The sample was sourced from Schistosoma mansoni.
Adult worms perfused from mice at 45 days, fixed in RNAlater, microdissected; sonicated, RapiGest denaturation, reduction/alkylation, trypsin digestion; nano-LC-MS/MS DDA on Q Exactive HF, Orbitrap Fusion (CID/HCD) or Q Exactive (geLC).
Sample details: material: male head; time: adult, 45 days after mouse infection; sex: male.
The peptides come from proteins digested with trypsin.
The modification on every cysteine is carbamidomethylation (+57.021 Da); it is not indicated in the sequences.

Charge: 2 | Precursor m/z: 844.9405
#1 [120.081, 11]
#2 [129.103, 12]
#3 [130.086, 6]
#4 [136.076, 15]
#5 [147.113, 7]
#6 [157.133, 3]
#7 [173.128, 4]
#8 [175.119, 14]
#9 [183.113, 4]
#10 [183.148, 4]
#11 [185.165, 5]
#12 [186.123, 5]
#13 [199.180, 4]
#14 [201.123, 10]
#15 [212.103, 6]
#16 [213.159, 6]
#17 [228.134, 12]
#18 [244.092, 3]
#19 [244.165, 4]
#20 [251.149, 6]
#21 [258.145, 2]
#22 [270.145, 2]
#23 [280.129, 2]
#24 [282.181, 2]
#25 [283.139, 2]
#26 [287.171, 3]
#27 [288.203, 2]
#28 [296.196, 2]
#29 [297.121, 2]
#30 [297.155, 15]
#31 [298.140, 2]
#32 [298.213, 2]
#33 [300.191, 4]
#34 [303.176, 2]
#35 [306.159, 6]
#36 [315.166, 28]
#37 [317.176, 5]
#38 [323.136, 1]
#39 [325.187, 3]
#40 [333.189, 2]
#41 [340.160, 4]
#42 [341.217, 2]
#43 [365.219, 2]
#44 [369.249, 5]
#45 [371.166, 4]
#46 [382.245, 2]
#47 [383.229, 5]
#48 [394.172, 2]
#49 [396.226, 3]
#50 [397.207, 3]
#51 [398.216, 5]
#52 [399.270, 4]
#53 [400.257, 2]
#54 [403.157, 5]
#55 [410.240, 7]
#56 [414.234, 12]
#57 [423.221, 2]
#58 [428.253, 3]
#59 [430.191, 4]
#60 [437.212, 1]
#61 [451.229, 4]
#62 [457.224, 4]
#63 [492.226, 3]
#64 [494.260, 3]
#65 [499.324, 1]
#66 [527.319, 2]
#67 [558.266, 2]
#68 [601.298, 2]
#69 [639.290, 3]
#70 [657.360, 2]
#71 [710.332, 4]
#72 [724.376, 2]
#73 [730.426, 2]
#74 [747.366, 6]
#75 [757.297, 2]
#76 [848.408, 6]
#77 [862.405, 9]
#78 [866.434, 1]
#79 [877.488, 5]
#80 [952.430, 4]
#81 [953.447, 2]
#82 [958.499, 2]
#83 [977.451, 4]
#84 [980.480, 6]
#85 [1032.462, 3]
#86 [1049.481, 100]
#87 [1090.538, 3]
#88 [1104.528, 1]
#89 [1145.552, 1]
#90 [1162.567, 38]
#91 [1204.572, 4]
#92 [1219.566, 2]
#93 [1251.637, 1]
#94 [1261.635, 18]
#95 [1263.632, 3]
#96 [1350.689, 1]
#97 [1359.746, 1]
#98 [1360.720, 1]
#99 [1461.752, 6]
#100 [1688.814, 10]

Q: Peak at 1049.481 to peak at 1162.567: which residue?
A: The gap amounts to 113.086; the matching residue is leucine or isoleucine (L/I) at residue mass 113.084.

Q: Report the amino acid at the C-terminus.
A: Residue: arginine (R).

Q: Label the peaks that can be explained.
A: imm. F (120.081), int(SL-CO) (173.128), y1 (175.119), int(SL-H2O) (183.113), int(LV-CO) (185.165), int(SL) (201.123), int(PN) (212.103), int(LV) (213.159), b2 (228.134), int(SLV-H2O) (282.181), a3 (287.171), b3-H2O (297.155), b3-NH3 (298.140), int(SLV) (300.191), y2 (306.159), b3 (315.166), int(IPN) (325.187), int(PNQ) (340.160), a4 (400.257), b4-H2O (410.240), int(NSLV) (414.234), b4 (428.253), y4 (492.226), a5 (499.324), b5 (527.319), int(PNQAF) (558.266), y5 (639.290), y6 (710.332), y8 (952.430), y9-NH3 (1032.462), y9 (1049.481), y10 (1162.567), y11 (1261.635), y13 (1461.752)

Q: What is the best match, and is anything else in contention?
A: INSLVIPNQAFGEMR, very high
Looks chimeric with: ANNWNLETPMWTGR [z=2] - y3 (333.189), y7 (848.408), y8 (977.451), y9 (1090.538), y10 (1204.572)